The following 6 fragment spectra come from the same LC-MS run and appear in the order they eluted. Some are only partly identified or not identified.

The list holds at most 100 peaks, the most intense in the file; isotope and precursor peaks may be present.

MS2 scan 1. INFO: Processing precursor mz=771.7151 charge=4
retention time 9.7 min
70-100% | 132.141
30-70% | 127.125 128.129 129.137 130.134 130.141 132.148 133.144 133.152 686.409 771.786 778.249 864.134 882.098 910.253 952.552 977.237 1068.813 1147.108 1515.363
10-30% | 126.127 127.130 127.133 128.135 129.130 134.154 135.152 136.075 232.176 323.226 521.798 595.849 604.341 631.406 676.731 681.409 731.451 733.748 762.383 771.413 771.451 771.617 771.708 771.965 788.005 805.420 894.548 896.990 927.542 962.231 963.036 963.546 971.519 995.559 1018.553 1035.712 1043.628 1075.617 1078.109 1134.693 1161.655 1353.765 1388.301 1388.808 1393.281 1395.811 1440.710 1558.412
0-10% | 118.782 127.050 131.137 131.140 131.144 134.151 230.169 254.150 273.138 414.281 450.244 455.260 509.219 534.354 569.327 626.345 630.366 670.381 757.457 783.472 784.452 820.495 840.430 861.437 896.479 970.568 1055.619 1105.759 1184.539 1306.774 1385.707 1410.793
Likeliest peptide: (+304.21)-NLVEK(+304.21)TPALVNAAVTYSK(+304.21)PR
Match confidence: fairly high, 90%
Modifications: a TMTpro tag on the N-terminus, a TMTpro tag on K5 and a TMTpro tag on K18 | Chemical formula: C121[13C]21H238N30[15N]6O38 | Explained intensity: 34% | Cleavages seen: 7 of 19 | From protein: ATP synthase F(0) complex subunit g, mitochondrial (ATP5MG, O75964)
Matched peaks: reporter = 126.127 | reporter = 127.125 | reporter = 127.130 | reporter = 127.133 | reporter = 128.129 | reporter = 128.135 | reporter = 129.130 | reporter = 129.137 | reporter = 130.134 | reporter = 130.141 | reporter = 131.137 | reporter = 131.140 | reporter = 131.144 | reporter = 132.141 | reporter = 132.148 | reporter = 133.144 | reporter = 133.152 | reporter = 134.151 | reporter = 134.154 | reporter = 135.152 | Y immonium = 136.075 | y7-NH3++ = 569.327 | b3 = 631.406 | b8++ = 731.451 | b9++ = 788.005 | b11++ = 894.548 | b19+++ = 970.568 | y6 = 1055.619 | y10 = 1410.793

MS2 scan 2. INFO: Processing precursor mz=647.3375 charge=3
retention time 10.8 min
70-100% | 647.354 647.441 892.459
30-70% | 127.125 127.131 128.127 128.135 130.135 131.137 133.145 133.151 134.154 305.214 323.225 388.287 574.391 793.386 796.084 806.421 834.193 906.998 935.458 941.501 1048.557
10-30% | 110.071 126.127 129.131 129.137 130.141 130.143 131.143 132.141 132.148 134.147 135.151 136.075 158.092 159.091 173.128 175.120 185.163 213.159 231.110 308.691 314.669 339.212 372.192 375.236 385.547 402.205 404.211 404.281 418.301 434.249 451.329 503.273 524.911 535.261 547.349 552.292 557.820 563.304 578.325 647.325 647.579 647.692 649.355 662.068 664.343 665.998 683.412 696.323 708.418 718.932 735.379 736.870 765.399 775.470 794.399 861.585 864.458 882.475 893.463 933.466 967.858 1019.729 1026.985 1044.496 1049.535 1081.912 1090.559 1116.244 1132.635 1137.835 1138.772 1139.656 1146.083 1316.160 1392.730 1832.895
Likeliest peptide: (+304.21)-EETEVLEASLC(+57.02)SLR
Match confidence: high, 99%
Modifications: a TMTpro tag on the N-terminus and carbamidomethylation on C11 | Chemical formula: C75[13C]7H139N19[15N]2O30S | Explained intensity: 43% | Cleavages seen: 11 of 13 | From protein: Rab GTPase-binding effector protein 2 (RABEP2, Q9H5N1)
Matched peaks: reporter = 126.127 | reporter = 127.125 | reporter = 127.131 | reporter = 128.127 | reporter = 128.135 | reporter = 129.131 | reporter = 129.137 | reporter = 130.135 | reporter = 130.141 | reporter = 130.143 | reporter = 131.137 | reporter = 131.143 | reporter = 132.141 | reporter = 132.148 | reporter = 133.145 | reporter = 133.151 | reporter = 134.147 | reporter = 134.154 | reporter = 135.151 | y1-NH3 = 158.092 | y1 = 175.120 | intact tag = 305.214 | y3 = 375.236 | b1 = 434.249 | y4 = 535.261 | b2 = 563.304 | b3 = 664.343 | y6 = 735.379 | a4 = 765.399 | b4 = 793.386 | y7 = 806.421 | a5 = 864.458 | b5 = 892.459 | b5 isotope = 893.463 | y8 = 935.458 | y9 = 1048.557

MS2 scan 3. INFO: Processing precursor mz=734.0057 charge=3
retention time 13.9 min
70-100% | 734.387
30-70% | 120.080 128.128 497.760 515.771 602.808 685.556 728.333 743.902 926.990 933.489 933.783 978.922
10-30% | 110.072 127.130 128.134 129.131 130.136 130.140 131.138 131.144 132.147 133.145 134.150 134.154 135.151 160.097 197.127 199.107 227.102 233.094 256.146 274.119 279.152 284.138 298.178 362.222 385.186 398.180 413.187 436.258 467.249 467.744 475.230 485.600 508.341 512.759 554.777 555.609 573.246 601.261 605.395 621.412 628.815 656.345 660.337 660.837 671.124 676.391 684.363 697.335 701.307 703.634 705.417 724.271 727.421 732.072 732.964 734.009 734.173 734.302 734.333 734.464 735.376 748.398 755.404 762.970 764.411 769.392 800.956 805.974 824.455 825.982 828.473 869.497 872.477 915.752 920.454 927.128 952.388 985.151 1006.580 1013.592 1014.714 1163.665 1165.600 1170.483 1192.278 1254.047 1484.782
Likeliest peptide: (+42.01)-SDPEMGWVPEPPTMTLGASR
Match confidence: low, 60%
Matched peaks: reporter = 127.130 | reporter = 128.128 | reporter = 128.134 | reporter = 129.131 | reporter = 130.136 | reporter = 130.140 | reporter = 131.138 | reporter = 131.144 | reporter = 132.147 | reporter = 133.145 | reporter = 134.150 | reporter = 134.154 | reporter = 135.151 | y9++ = 467.249 | y10++ = 515.771 | y12++ = 628.815 | prec-NH3+++ = 728.333 | prec+++ = 734.009 | y9 = 933.489 | b10 = 1170.483

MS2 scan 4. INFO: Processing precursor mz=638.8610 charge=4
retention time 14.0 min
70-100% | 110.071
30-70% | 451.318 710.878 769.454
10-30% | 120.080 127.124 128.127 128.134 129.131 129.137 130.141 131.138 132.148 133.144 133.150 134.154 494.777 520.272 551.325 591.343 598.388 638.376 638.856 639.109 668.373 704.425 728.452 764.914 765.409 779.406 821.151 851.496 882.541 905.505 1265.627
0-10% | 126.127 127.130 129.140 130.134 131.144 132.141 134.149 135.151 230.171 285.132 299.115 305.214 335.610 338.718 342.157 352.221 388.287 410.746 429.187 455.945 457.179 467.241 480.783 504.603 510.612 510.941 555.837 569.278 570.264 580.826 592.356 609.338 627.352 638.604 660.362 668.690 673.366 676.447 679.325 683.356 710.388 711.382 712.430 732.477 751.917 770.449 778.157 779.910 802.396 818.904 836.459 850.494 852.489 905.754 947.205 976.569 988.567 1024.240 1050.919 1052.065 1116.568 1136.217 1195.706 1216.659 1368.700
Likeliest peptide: (+304.21)-TGQLFHIDFGHILGNFK(+304.21)
Match confidence: high, 99%
Modifications: a TMTpro tag on the N-terminus and a TMTpro tag on K17 | Chemical formula: C108[13C]14H184N26[15N]4O29 | Explained intensity: 61% | Cleavages seen: 13 of 16 | From protein: Phosphatidylinositol 4,5-bisphosphate 3-kinase catalytic subunit beta isoform (PIK3CB, P42338)
Matched peaks: H immonium = 110.071 | F immonium = 120.080 | reporter = 126.127 | reporter = 127.124 | reporter = 127.130 | reporter = 128.127 | reporter = 128.134 | reporter = 129.131 | reporter = 129.137 | reporter = 129.140 | reporter = 130.134 | reporter = 130.141 | reporter = 131.138 | reporter = 131.144 | reporter = 132.141 | reporter = 132.148 | reporter = 133.144 | reporter = 133.150 | reporter = 134.149 | reporter = 134.154 | reporter = 135.151 | int(FH) = 285.132 | intact tag = 305.214 | int(FGH) = 342.157 | y1 = 451.318 | int(DFGH) = 457.179 | b6++ = 494.777 | b7++ = 551.325 | b3 = 591.343 | y2 = 598.388 | b9-H2O++ = 673.366 | b4 = 704.425 | b10++ = 710.878 | b10++ isotope = 711.382 | y3 = 712.430 | y4 = 769.454 | b11++ = 779.406 | b11++ isotope = 779.910 | b5 = 851.496 | y5 = 882.541 | b6 = 988.567 | b8 = 1216.659

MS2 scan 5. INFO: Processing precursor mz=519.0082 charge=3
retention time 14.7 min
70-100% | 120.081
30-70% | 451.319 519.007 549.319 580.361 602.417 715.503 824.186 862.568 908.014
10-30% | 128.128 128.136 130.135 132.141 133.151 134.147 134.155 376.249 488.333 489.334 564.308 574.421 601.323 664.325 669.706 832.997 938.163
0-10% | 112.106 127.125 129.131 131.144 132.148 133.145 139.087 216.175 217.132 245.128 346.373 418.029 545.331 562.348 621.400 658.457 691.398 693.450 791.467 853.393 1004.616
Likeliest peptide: (+304.21)-ALLIFLEK(+304.21)
Match confidence: high, 99%
Modifications: a TMTpro tag on the N-terminus and a TMTpro tag on K8 | Chemical formula: C63[13C]14H129N11[15N]4O17 | Explained intensity: 64% | Cleavages seen: 6 of 7 | From protein: Chaperone Ric-8A (RIC8A, Q9NPQ8)
Matched peaks: F immonium = 120.081 | reporter = 127.125 | reporter = 128.128 | reporter = 128.136 | reporter = 129.131 | reporter = 130.135 | reporter = 131.144 | reporter = 132.141 | reporter = 132.148 | reporter = 133.145 | reporter = 133.151 | reporter = 134.147 | reporter = 134.155 | b1 = 376.249 | y1 = 451.319 | prec+++ = 519.007 | y2-H2O = 562.348 | a3 = 574.421 | y2 = 580.361 | b3 = 602.417 | y3 = 693.450 | b4 = 715.503 | b5 = 862.568

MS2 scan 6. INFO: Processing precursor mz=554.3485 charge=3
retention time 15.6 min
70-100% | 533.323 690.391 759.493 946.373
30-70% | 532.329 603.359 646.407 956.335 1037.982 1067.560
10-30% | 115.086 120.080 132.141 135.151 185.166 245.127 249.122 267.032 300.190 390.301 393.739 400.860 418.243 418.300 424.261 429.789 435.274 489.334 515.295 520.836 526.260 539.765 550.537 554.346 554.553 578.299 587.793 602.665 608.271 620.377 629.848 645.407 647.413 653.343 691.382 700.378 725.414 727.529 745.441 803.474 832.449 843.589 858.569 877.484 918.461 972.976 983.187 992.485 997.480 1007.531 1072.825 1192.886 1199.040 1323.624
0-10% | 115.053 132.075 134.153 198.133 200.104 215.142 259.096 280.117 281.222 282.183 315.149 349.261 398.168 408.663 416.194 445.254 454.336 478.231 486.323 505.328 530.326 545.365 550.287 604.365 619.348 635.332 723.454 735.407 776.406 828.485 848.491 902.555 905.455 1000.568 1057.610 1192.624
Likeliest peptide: (+304.21)-EVILVLSAPFLR
Match confidence: high, 99%
Modifications: a TMTpro tag on the N-terminus | Chemical formula: C73[13C]7H134N16[15N]2O19 | Explained intensity: 34% | Cleavages seen: 8 of 11 | From protein: TBC1 domain family member 4 (TBC1D4, O60343)
Matched peaks: F immonium = 120.080 | reporter = 132.141 | reporter = 134.153 | reporter = 135.151 | int(VLS-H2O) = 282.183 | int(VLS) = 300.190 | y3-NH3 = 418.243 | y3 = 435.274 | a2 = 505.328 | y4-NH3 = 515.295 | y4 = 532.329 | b2 = 533.323 | prec+++ = 554.346 | y5 = 603.359 | y5 isotope = 604.365 | b3 = 646.407 | b3 isotope = 647.413 | y6 = 690.391 | b4 = 759.493 | y7 = 803.474 | b5 = 858.569 | y8 = 902.555

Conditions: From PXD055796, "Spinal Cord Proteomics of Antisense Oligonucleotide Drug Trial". This sample is of Homo sapiens origin. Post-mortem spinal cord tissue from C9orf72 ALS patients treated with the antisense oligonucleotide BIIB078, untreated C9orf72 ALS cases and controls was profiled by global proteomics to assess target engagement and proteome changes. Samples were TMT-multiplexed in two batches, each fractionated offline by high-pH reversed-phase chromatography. Recorded for this sample: run type: fraction series; material: spinal cord tissue; extract: high-pH reversed-phase peptide fraction; fraction: 49. Protein cleavage by trypsin. The instrument in this experiment was Orbitrap Astral; ions were fragmented by HCD.